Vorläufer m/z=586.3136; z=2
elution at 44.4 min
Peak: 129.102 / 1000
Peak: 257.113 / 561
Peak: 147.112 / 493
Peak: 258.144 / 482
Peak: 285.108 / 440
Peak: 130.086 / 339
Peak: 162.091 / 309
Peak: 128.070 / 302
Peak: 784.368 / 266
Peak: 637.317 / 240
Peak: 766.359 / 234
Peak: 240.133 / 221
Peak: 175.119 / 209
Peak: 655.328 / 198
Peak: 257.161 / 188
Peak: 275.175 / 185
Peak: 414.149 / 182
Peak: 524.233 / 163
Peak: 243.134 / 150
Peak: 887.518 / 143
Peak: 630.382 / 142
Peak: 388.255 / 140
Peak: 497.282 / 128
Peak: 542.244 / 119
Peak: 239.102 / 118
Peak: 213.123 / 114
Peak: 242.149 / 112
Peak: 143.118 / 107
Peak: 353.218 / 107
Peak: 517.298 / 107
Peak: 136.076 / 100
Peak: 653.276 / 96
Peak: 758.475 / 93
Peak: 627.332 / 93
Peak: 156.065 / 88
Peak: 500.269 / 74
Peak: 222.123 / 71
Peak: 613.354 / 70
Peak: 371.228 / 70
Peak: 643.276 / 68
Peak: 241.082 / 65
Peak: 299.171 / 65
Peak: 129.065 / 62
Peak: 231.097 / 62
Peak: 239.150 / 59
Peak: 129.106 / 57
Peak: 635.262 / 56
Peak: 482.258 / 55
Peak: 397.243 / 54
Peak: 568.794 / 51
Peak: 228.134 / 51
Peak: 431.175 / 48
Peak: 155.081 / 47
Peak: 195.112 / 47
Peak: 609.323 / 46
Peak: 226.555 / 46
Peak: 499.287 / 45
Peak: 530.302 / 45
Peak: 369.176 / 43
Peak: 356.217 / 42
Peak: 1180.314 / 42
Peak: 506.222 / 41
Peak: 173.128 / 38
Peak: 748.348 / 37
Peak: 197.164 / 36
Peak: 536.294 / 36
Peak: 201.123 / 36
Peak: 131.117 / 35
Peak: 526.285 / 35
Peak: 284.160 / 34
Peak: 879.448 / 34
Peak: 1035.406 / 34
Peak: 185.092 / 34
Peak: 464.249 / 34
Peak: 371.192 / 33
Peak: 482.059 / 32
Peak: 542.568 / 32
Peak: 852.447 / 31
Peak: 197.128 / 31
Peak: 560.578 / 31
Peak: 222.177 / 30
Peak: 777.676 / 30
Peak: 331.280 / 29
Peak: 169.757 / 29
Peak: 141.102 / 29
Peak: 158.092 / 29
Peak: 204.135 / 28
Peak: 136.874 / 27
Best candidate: (+26)-EEEKLELQK
Confidence in the match: 90%
Runners-up: -
Modified residues: an acetaldehyde adduct on the N-terminus; Theoretical neutral mass: 1170.6132 Da; Error: -0.5 ppm; Share of listed intensity explained: 65%; Bonds covered: 7 of 8; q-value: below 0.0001; From protein: U5 small nuclear ribonucleoprotein 200 kDa helicase (SNRNP200, O75643); Order not fixed by the main ion series: L7-Q8
Assigned peaks:
147.112,y1 +K
388.255,y3 +LQ
517.298,y4 +E
630.382,y5 +L
758.475,y6 +K
887.518,y7 +E
156.065,b1 +(+26)-E
285.108,b2 +E
414.149,b3 +E
542.244,b4 +K
655.328,b5 +L
784.368,b6 +E
129.102,y1-H2O
130.086,y1-NH3
257.161,y2-H2O
258.144,y2-NH3
371.228,y3-NH3
499.287,y4-H2O
500.269,y4-NH3
613.354,y5-NH3
524.233,b4-H2O
637.317,b5-H2O
766.359,b6-H2O
879.448,b7-H2O
128.070,a1
257.113,a2
627.332,a5
242.149,int. LQ
243.134,int. LE
356.217,int. LEL
371.192,int. ELQ

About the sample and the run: In terms of species, the sample is from Homo sapiens. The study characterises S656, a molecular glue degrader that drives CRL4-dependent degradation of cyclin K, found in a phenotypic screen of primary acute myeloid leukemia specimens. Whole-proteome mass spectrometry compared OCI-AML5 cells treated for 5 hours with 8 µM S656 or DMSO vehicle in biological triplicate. Experimental condition: strain: OCI-AML5; material: cells. The proteins had been digested by trypsin. Acquired on Q Exactive HF with HCD.